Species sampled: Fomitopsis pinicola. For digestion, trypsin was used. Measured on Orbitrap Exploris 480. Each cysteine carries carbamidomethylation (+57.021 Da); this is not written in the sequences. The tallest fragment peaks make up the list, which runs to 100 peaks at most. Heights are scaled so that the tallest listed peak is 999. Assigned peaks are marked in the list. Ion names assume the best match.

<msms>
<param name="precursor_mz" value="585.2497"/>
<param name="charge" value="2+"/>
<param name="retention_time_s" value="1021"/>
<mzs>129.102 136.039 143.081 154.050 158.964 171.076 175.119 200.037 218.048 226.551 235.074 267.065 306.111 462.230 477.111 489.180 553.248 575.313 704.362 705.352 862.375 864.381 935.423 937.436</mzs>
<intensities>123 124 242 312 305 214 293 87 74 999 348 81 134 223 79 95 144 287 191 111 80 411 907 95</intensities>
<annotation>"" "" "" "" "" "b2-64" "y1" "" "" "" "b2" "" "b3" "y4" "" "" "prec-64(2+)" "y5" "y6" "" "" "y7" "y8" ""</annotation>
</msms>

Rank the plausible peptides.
{"SM[+15.9949]ACELGTER": "99%"}

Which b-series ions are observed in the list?
b2 and b3.